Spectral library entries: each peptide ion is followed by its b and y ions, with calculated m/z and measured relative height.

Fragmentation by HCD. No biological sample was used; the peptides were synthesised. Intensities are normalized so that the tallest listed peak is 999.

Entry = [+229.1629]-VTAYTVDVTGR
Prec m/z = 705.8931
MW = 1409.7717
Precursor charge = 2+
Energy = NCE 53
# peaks
175.119 [999] y(1)
232.140 [336] y(2)
329.239 [887] b(1)
333.188 [204] y(3)
430.286 [714] b(2)
432.257 [632] y(4)
501.323 [724] b(3)
547.283 [41] y(5)
646.352 [31] y(6)
664.387 [275] b(4)
765.434 [92] b(5)
979.530 [31] b(7)

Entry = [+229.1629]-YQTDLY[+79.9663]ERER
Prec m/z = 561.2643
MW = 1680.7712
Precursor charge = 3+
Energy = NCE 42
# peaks
175.119 [919] y(1)
230.635 [490] y(3)++
295.156 [270] y(4)++
304.162 [380] y(2)
393.234 [789] b(1)
416.671 [140] y(5)++
460.263 [100] y(3)
473.213 [909] y(6)++
521.292 [599] b(2)
530.727 [60] y(7)++
581.250 [80] y(8)++
589.305 [80] y(4)
622.340 [160] b(3)
645.280 [30] y(9)++
689.816 [50] b(8)++
737.367 [999] b(4)
832.335 [110] y(5)
850.451 [110] b(5)
945.419 [80] y(6)
1060.446 [50] y(7)
1093.480 [20] b(6)
1161.494 [50] y(8)

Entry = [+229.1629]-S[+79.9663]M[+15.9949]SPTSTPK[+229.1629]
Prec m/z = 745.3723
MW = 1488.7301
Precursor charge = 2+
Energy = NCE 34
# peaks
376.276 [130] y(1)
397.169 [270] b(1)
473.328 [999] y(2)
574.376 [160] y(3)
631.236 [50] b(3)
661.408 [200] y(4)
762.456 [50] y(5)
859.509 [470] y(6)
946.541 [150] y(7)
1093.576 [60] y(8)

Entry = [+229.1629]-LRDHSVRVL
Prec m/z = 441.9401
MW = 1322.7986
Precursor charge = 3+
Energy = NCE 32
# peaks
132.102 [110] y(1)
231.170 [60] y(2)
250.181 [140] b(2)++
307.695 [999] b(3)++
343.254 [20] b(1)
355.719 [100] y(6)++
376.224 [80] b(4)++
387.271 [40] y(3)
413.233 [30] y(7)++
419.740 [120] b(5)++
469.274 [120] b(6)++
486.340 [110] y(4)
547.325 [30] b(7)++
573.372 [360] y(5)
614.382 [20] b(3)
710.431 [460] y(6)
825.458 [50] y(7)

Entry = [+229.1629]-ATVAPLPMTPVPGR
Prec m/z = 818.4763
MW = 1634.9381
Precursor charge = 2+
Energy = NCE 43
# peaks
175.119 [290] y(1)
232.140 [20] y(2)
301.207 [609] b(1)
329.193 [470] y(3)
402.255 [999] b(2)
428.262 [20] y(4)
501.323 [619] b(3)
525.314 [270] y(5)
572.361 [709] b(4)
626.362 [60] y(6)
669.413 [90] b(5)
757.403 [20] y(7)
782.497 [300] b(6)
854.455 [150] y(8)
967.539 [30] y(9)
1010.591 [20] b(8)
1064.592 [220] y(10)
1111.638 [20] b(9)
1135.629 [110] y(11)
1234.698 [50] y(12)
1335.745 [50] y(13)
1461.834 [10] b(13)

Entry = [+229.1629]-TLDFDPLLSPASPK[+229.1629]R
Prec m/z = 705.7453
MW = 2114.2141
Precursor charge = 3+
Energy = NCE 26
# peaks
175.119 [10] y(1)
331.218 [20] b(1)
442.779 [50] y(6)++
444.302 [10] b(2)
486.295 [40] y(7)++
542.837 [20] y(8)++
559.329 [60] b(3)
647.906 [430] y(10)++
705.419 [170] y(11)++
706.397 [999] b(4)

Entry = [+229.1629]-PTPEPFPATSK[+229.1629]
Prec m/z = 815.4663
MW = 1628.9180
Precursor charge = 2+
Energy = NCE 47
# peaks
327.223 [110] b(1)
376.276 [559] y(1)
428.271 [989] b(2)
463.308 [470] y(2)
564.355 [460] y(3)
635.393 [160] y(4)
654.366 [410] b(4)
732.445 [999] y(5)
751.419 [50] b(5)
879.514 [120] y(6)
898.487 [50] b(6)
976.567 [190] y(7)

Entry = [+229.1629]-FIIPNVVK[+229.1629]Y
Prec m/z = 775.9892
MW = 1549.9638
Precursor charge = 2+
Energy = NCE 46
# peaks
377.239 [999] b(1)
490.323 [619] b(2)
539.339 [200] y(2)
603.407 [220] b(3)
638.407 [90] y(3)
737.476 [30] y(4)
814.502 [40] b(5)
851.519 [20] y(5)
913.571 [10] b(6)
948.572 [80] y(6)

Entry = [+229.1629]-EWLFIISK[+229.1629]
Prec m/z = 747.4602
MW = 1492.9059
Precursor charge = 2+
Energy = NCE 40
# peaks
359.213 [999] b(1)
376.276 [290] y(1)
463.308 [589] y(2)
545.292 [769] b(2)
576.392 [529] y(3)
658.376 [779] b(3)
689.476 [320] y(4)
805.445 [869] b(4)
836.544 [420] y(5)
918.529 [430] b(5)
949.628 [160] y(6)
1031.613 [120] b(6)
1118.645 [30] b(7)
1135.708 [100] y(7)

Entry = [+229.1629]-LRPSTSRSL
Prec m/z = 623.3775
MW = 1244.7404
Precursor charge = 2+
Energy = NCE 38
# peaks
132.102 [40] y(1)
219.134 [180] y(2)
343.254 [180] b(1)
452.254 [70] y(8)++
462.267 [50] y(4)
499.355 [340] b(2)
514.314 [999] b(7)++
557.830 [649] b(8)++
650.347 [50] y(6)
747.400 [739] y(7)
871.520 [80] b(6)
903.501 [50] y(8)